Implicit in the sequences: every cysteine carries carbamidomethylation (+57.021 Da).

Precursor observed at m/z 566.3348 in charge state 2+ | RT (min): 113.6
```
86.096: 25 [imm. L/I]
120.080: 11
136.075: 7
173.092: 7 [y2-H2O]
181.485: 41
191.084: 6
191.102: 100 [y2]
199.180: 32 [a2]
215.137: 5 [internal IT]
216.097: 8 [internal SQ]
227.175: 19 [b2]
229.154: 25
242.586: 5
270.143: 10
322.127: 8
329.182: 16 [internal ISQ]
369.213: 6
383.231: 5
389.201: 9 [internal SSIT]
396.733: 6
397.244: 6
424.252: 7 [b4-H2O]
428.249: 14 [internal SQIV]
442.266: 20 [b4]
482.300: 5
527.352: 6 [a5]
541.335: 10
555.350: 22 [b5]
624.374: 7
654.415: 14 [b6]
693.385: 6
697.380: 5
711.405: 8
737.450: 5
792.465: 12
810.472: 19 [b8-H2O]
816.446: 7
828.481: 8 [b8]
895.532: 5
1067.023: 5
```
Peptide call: LISQIVSSITA (confidence 99%)
Modifications: none; Chemical formula: C50H90N12O17; Monoisotopic mass: 1130.6547 Da; Mass error: +0.3 ppm; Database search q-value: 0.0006; Precursor neutral mass: 1130.655 Da; Peptide ends: one end was not made by the enzyme

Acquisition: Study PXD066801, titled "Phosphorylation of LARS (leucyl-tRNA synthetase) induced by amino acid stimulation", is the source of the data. Material from Homo sapiens was analysed. The study asks which post-translational modifications leucyl-tRNA synthetase (LARS) acquires when cells are stimulated with amino acids, linked to its lysosomal, mTORC1-activating role. FLAG-tagged LARS expressed in HEK293T cells was affinity-purified after 24 h amino acid starvation or after 1 h amino acid restimulation, and the LARS gel band was analysed for phosphorylation. Digested with trypsin. What were the spectra measured on? Orbitrap Eclipse.